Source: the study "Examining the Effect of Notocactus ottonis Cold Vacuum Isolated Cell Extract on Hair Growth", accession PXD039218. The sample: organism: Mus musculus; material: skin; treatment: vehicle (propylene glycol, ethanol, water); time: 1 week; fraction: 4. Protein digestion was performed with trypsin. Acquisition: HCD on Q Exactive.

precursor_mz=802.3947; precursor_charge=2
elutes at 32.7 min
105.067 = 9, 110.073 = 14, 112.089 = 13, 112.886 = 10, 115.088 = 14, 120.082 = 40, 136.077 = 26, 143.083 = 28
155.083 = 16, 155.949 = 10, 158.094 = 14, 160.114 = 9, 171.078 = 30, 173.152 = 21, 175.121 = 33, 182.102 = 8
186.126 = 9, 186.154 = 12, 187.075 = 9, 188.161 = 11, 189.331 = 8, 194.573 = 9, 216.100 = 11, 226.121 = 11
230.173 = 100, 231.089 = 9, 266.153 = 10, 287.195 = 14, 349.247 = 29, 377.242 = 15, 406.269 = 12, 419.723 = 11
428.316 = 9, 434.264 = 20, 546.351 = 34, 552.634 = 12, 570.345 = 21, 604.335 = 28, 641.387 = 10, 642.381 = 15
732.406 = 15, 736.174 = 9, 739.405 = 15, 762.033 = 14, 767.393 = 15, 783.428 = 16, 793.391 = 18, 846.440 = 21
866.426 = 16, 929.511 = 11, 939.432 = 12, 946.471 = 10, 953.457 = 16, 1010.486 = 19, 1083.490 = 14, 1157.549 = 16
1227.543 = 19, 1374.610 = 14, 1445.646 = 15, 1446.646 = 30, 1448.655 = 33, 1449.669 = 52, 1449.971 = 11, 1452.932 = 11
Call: [TMT6plex]-FGSGSGGSSGFSQGR
Est. probability: 0.99
Formula: C64[13C]4H103N20[15N]O24
Backbone bonds with an ion: 9 of 14
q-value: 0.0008
Residues the ladder does not order: G4-S5, G6-S8, S12-G14
Peak labels:
230.17  cleaved tag
120.08  Imm-F
175.12  y1
349.25  a1
434.26  b2
1227.54  y14
1010.49  b10
793.39  parent-H2O^2
1157.55  b11
866.43  b8
953.46  b9
377.24  b1
158.09  y1-NH3
1083.49  y12
112.09  Imm-R-NH3
939.43  y10
406.27  a2